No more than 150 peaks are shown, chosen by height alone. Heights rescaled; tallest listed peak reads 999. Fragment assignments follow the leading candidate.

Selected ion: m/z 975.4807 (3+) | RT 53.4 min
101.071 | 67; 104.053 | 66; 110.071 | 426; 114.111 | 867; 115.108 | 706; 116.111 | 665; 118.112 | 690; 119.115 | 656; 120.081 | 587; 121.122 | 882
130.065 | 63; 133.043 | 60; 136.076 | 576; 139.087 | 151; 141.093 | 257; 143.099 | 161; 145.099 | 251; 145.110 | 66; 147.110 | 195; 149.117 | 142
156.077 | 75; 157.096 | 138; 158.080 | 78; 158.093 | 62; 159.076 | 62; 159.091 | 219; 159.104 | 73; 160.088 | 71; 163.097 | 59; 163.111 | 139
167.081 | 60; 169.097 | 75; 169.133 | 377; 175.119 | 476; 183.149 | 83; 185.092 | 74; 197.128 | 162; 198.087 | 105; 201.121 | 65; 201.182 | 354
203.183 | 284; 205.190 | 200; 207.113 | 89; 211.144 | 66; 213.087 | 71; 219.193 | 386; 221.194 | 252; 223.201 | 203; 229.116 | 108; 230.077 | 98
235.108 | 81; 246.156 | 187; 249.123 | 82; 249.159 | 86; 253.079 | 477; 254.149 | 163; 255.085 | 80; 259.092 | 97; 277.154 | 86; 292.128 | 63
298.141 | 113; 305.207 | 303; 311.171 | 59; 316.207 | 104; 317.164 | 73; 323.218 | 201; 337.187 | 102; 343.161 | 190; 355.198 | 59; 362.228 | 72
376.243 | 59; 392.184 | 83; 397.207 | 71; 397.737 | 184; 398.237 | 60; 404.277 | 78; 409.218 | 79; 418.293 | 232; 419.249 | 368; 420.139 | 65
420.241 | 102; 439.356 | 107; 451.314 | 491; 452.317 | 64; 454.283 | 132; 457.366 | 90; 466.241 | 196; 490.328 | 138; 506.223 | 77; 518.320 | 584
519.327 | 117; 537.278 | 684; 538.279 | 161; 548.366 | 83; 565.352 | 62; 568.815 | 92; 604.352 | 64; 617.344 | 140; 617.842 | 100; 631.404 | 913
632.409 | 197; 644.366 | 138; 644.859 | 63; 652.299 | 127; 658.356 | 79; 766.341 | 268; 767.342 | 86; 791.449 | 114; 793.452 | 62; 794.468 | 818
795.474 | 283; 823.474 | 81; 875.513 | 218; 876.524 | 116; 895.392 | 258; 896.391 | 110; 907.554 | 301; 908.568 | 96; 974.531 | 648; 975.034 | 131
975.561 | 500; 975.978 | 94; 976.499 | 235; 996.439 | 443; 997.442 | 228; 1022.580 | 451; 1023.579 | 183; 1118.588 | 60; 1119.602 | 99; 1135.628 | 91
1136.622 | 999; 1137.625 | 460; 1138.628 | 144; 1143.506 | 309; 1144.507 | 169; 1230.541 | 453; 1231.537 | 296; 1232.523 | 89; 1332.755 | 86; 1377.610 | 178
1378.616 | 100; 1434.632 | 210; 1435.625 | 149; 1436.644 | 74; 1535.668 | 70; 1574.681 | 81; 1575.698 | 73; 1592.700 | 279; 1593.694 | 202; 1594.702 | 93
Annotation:
y(1) +R: 175.119
y(2) +A: 246.156
y(3) +Y: 409.218
y(4) +G: 466.241
y(5) +A: 537.278
y(6) +D: 652.299
y(7) +N: 766.341
y(8) +E: 895.392
y(9) +T: 996.439
y(10) +F: 1143.506
y(11) +S: 1230.541
y(12) +F: 1377.610
y(13) +G: 1434.632
y(14) +T: 1535.668
y(15) +G: 1592.700
b(1) +(itraq8)-N: 419.249
b(2) +V: 518.320
b(3) +L: 631.404
b(4) +Y: 794.468
b(5) +I: 907.554
b(6) +D: 1022.580
b(7) +N: 1136.622
b(9) +PV: 1332.755
y(1)-NH3: 158.093
y(15)-H2O: 1574.681
b(7)-NH3: 1119.602
a(2): 490.328
int. VG: 157.096
int. GT: 159.076
int. PV-CO: 169.133
int. PV: 197.128
int. FS-CO: 207.113
int. DN: 230.077
int. FS: 235.108
int. FT: 249.123
int. LY-CO: 249.159
int. PVG: 254.149
int. LY: 277.154
int. GFS: 292.128
int. NPV: 311.171
int. IDN: 343.161
int. PVGT: 355.198
int. YID: 392.184
int. YIDN: 506.223
Imm-Y: 136.076
reporter ion: 114.111
reporter ion: 115.108
reporter ion: 116.111
reporter ion: 118.112
reporter ion: 119.115
reporter ion: 121.122
b(2) M+1: 519.327
y(5) M+1: 538.279
b(3) M+1: 632.409
y(7) M+1: 767.342
b(4) M+1: 795.474
y(8) M+1: 896.391
y(9) M+1: 997.442
b(6) M+1: 1023.579
b(7) M+1: 1137.625
b(7) M+2: 1138.628
y(10) M+1: 1144.507
y(11) M+1: 1231.537
y(12) M+1: 1378.616
y(13) M+1: 1435.625
y(15) M+1: 1593.694
y(15) M+2: 1594.702
Call: (itraq8)-NVLYIDNPVGTGFSFTENDAGYAR, 99%
Monoisotopic mass: 2923.4295 Da
Precursor error: -3.2 ppm
Intensity explained: 61%
Bond coverage: 22 of 23
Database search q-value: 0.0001
Observed mass: 2923.420 Da
Specificity: one end was not made by the enzyme
Residues whose order the peaks leave open: P8-V9

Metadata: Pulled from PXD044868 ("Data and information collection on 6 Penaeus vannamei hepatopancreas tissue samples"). Species sampled: Penaeus vannamei. Recorded for this sample: material: hepatopancreas; treatment: white spot syndrome virus infection; time: 12 h post infection. For digestion, trypsin was used. Tandem mass spectra were obtained on Q Exactive HF.